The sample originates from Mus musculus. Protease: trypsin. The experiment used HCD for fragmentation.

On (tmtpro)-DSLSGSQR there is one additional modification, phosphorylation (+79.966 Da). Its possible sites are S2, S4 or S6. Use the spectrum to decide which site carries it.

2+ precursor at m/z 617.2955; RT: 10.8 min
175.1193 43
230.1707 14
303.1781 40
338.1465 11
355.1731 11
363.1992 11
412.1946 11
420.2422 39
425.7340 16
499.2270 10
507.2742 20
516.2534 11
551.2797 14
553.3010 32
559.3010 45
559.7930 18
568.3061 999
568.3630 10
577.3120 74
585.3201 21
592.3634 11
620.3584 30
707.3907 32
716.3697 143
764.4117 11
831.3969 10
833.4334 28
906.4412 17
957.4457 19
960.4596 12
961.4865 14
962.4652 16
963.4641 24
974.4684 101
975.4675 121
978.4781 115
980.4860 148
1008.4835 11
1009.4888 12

The peptide is (tmtpro)-DSLSGS(ph)QR, with the modification on S6. Putting the modification on S6 matches b(4) at 707.3907 and b(5) at 764.4117; putting it on S4 does not. There is a fit between b(2) at 507.2742, b(3) at 620.3584 and b(4) at 707.3907 and S6, and none between b(2) at 507.2742, b(3) at 620.3584 and b(4) at 707.3907 and S2.

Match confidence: secure, 99%
Annotation: 175.12 y(1), 303.18 y(2), 420.24 b(1), 507.27 b(2), 516.25 y(5)-H3PO4, 568.31 prec-H3PO4(2+), 592.36 a(3), 620.36 b(3), 707.39 b(4), 716.37 y(7)-H3PO4, 764.41 b(5), 833.43 b(6)-H3PO4, 961.49 b(7)-H3PO4